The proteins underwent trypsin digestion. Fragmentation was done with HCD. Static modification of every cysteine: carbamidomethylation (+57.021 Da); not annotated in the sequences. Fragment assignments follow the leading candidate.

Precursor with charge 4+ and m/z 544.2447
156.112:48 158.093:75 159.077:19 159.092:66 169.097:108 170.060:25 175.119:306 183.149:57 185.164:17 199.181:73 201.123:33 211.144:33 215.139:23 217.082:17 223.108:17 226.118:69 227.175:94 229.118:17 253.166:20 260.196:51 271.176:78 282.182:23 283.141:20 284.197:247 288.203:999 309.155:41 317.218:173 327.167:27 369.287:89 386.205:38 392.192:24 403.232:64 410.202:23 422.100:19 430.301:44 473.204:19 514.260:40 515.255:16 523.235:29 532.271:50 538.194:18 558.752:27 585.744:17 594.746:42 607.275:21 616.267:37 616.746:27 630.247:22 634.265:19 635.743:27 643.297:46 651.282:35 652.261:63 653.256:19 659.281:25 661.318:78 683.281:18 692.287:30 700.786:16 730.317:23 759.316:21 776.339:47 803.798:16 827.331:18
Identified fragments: y1+ +R at 175.119, y2+ +L at 288.203, y3+ +D at 403.232, y4+ +E at 532.271, y5+ +E at 661.318, y6+ +D at 776.339, y10++ at 635.743, y11++ +L at 692.287, b2+ +IP at 211.144, b3+ +A at 282.182, y1-NH3+ at 158.093, y2-NH3+ at 271.176, y3-NH3+ at 386.205, y4-H2O+ at 514.260, y4-NH3+ at 515.255, y5-H2O+ at 643.297, y6-NH3+ at 759.316, y11-H2O++ at 683.281, a2+ at 183.149, internal GT at 159.077, internal PA at 169.097, internal DL-CO at 201.123, internal PAG at 226.118, internal DL at 229.118, internal PAGT at 327.167
Sequence: IPAGTTSYLVNQDDEEDLR plus a calcium ion in place of two protons (+37.947 Da), site not determined - 45% or LPAGTTSYLVNQDDEEDLR with a calcium ion in place of two protons (+37.947 Da); the site is not settled - 45%